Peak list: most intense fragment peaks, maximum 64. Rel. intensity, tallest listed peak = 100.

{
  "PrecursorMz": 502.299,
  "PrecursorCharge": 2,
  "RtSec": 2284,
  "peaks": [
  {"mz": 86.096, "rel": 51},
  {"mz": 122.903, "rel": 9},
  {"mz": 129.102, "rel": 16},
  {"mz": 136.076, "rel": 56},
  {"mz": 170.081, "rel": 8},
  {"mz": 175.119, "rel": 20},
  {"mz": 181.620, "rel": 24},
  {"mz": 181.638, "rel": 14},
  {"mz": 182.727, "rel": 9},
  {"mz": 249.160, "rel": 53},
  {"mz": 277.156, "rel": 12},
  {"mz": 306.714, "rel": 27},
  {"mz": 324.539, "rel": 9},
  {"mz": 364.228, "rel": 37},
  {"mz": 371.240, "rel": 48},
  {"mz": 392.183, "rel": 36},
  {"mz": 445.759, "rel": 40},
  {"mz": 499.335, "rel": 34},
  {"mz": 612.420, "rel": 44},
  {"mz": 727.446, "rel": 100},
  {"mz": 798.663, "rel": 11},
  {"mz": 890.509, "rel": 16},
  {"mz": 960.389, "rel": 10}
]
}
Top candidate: LYDIKPVR, confident
Modified residues: none
Theoretical neutral mass: 1002.5862 Da
Share of listed intensity explained: 84%
Backbone bonds with an ion: 6 of 7
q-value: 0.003
Observed mass: 1002.583 Da
Residues the ladder does not order: P6-V7
Peaks accounted for: y1+ (175.119), y3+ (371.240), y4+ (499.335), y5+ (612.420), y5++ (306.714), y6+ (727.446), y6++ (364.228), y7+ (890.509), y7++ (445.759), b2+ (277.156), b3+ (392.183), a2+ (249.160), imm(L/I) (86.096), imm(Y) (136.076)

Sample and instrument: Taxon: Arabidopsis thaliana. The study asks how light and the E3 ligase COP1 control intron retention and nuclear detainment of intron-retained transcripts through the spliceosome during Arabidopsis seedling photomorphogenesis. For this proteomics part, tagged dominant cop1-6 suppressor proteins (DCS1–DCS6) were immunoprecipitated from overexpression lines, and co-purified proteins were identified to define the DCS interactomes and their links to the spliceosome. The sample: genotype: DCS1 overexpression (YFP tag); treatment: immunoprecipitation bait DCS1 (YFP tag). The peptides result from digestion with trypsin. Instrument: Orbitrap Fusion; fragmentation: HCD.